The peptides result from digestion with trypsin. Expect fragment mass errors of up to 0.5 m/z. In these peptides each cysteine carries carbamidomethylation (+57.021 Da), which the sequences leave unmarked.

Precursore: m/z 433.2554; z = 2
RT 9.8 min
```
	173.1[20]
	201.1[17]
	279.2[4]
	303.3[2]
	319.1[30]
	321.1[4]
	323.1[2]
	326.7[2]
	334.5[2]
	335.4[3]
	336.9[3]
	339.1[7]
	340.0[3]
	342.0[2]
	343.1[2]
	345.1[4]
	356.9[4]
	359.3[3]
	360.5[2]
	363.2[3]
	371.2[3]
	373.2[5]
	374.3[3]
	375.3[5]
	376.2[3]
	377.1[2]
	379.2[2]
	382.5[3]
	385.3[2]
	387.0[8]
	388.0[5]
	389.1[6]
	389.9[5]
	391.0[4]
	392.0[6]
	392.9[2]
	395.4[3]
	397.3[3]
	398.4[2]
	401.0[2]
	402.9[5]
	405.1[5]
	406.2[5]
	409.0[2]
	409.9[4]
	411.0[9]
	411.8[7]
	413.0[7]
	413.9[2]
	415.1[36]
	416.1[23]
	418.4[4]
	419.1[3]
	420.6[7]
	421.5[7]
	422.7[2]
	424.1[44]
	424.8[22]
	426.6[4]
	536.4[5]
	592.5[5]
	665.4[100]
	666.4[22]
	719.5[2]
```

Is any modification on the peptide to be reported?
The answer is no.

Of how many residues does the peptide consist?
7 amino acid residues.

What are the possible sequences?
TVEYLIK
Confidence: 90%

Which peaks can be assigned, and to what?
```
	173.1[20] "a2"
	201.1[17] "b2"
	279.2[4] "none"
	303.3[2] "none"
	319.1[30] "none"
	321.1[4] "none"
	323.1[2] "none"
	326.7[2] "none"
	334.5[2] "none"
	335.4[3] "none"
	336.9[3] "none"
	339.1[7] "none"
	340.0[3] "none"
	342.0[2] "none"
	343.1[2] "none"
	345.1[4] "none"
	356.9[4] "none"
	359.3[3] "none"
	360.5[2] "none"
	363.2[3] "none"
	371.2[3] "none"
	373.2[5] "y3"
	374.3[3] "none"
	375.3[5] "none"
	376.2[3] "none"
	377.1[2] "none"
	379.2[2] "none"
	382.5[3] "none"
	385.3[2] "none"
	387.0[8] "none"
	388.0[5] "none"
	389.1[6] "none"
	389.9[5] "none"
	391.0[4] "none"
	392.0[6] "none"
	392.9[2] "none"
	395.4[3] "none"
	397.3[3] "none"
	398.4[2] "none"
	401.0[2] "none"
	402.9[5] "none"
	405.1[5] "none"
	406.2[5] "none"
	409.0[2] "none"
	409.9[4] "none"
	411.0[9] "none"
	411.8[7] "none"
	413.0[7] "none"
	413.9[2] "none"
	415.1[36] "none"
	416.1[23] "none"
	418.4[4] "none"
	419.1[3] "none"
	420.6[7] "none"
	421.5[7] "none"
	422.7[2] "none"
	424.1[44] "p-H2O(2+)"
	424.8[22] "none"
	426.6[4] "none"
	536.4[5] "y4"
	592.5[5] "none"
	665.4[100] "y5"
	666.4[22] "y5+i"
	719.5[2] "b6"
```

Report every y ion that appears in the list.
y3, y4 and y5.